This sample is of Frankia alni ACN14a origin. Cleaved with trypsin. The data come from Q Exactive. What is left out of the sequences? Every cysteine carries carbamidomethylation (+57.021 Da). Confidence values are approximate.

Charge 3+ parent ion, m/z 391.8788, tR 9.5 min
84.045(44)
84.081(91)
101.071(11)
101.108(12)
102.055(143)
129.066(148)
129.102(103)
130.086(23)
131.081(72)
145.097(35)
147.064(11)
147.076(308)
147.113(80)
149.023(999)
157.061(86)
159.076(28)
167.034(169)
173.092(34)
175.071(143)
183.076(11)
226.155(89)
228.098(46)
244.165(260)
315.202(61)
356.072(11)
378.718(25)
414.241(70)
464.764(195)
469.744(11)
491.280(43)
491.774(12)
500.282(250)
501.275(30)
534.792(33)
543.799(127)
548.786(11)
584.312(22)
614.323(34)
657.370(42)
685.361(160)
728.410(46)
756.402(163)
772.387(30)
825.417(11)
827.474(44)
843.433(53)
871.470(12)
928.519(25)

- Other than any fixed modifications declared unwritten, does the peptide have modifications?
  No, none.

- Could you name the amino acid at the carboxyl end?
  K, lysine.

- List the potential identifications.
  SSATAVRGEAPK (0.99)

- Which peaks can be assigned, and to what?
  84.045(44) [imm(E-H2O)]
84.081(91) [imm(K-NH3)]
101.071(11) [?]
101.108(12) [imm(K)]
102.055(143) [imm(E)]
129.066(148) [?]
129.102(103) [y1-H2O]
130.086(23) [y1-NH3]
131.081(72) [int SA-CO]
145.097(35) [int AT-CO]
147.064(11) [?]
147.076(308) [a2]
147.113(80) [y1]
149.023(999) [?]
157.061(86) [b2-H2O]
159.076(28) [int SA]
167.034(169) [?]
173.092(34) [int AT]
175.071(143) [b2]
183.076(11) [?]
226.155(89) [y2-H2O]
228.098(46) [b3-H2O]
244.165(260) [y2]
315.202(61) [y3]
356.072(11) [?]
378.718(25) [y7^2]
414.241(70) [y8^2]
464.764(195) [y9^2]
469.744(11) [?]
491.280(43) [y10-H2O^2]
491.774(12) [y10-NH3^2]
500.282(250) [y10^2]
501.275(30) [?]
534.792(33) [y11-H2O^2]
543.799(127) [y11^2]
548.786(11) [?]
584.312(22) [?]
614.323(34) [?]
657.370(42) [y6]
685.361(160) [?]
728.410(46) [?]
756.402(163) [?]
772.387(30) [?]
825.417(11) [?]
827.474(44) [y8]
843.433(53) [?]
871.470(12) [?]
928.519(25) [y9]

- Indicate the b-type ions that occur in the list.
  b2.

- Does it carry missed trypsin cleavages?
  The number of missed sites is 1: after R7.

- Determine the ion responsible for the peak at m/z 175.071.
  The annotation at m/z 175.071 is b2, which stands for the first 2 residues (SS), charge 1+.

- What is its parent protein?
  Transport protein associated with Fe-S cluster assembly ATP-binding component (sufC, Q0RH32), residues 104 to 115.